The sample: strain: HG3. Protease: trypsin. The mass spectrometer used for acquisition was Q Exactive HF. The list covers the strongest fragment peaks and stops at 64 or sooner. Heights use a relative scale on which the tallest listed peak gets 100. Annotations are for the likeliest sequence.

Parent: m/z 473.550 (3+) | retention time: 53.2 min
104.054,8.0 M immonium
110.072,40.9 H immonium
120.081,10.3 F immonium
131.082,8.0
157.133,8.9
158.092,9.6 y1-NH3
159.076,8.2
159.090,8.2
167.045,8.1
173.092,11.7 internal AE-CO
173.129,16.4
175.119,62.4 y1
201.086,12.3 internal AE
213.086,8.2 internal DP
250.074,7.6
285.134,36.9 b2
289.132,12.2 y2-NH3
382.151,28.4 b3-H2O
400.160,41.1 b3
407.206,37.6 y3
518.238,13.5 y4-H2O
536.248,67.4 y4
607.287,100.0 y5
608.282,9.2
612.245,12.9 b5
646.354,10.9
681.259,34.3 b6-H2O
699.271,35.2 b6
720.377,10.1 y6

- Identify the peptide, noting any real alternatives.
  #1 HFDPDSLAETMR - 99%